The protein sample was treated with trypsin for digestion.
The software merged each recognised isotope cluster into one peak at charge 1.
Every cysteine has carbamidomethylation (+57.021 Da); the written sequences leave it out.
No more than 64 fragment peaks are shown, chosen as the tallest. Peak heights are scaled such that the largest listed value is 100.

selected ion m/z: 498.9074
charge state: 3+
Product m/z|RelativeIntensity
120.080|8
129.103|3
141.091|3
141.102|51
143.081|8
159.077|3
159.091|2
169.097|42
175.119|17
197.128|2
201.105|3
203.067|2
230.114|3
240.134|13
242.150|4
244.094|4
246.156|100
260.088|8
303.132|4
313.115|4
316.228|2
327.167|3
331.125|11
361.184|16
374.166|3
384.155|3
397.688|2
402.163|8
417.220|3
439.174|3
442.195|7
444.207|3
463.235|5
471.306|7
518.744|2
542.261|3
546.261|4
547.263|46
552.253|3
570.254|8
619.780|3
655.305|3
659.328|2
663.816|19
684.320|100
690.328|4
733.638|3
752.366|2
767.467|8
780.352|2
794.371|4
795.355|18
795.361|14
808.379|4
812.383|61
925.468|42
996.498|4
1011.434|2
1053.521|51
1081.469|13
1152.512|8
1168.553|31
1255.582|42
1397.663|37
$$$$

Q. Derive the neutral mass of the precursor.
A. Evaluating 3 × (m/z − 1.00728) gives 1493.700 Da.

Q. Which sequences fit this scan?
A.
1. PAASDGALQHWDAR	99%

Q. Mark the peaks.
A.
141.102  a2+
143.081  int(AA)
159.077  int(AS)
159.091  immonium W
169.097  b2+
175.119  y1+
203.067  int(SD)
230.114  int(AAS)
240.134  b3+
242.150  int(LQ)
244.094  int(DGA)
246.156  y2+
260.088  int(SDG)
327.167  b4+
331.125  int(ASDG)
361.184  y3+
397.688  y6-H2O++
439.174  int(HWD)
442.195  b5+
463.235  y7++
542.261  a7+
547.263  y4+
570.254  b7+
619.780  y11-NH3++
655.305  y12-NH3++
663.816  y12++
684.320  y5+
690.328  y13-H2O++
794.371  b9-NH3+
795.355  y6-NH3+
812.383  y6+
925.468  y7+
996.498  y8+
1053.521  y9+
1168.553  y10+
1255.582  y11+
1397.663  y13+

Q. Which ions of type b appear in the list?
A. b2, b3, b4, b5 and b7.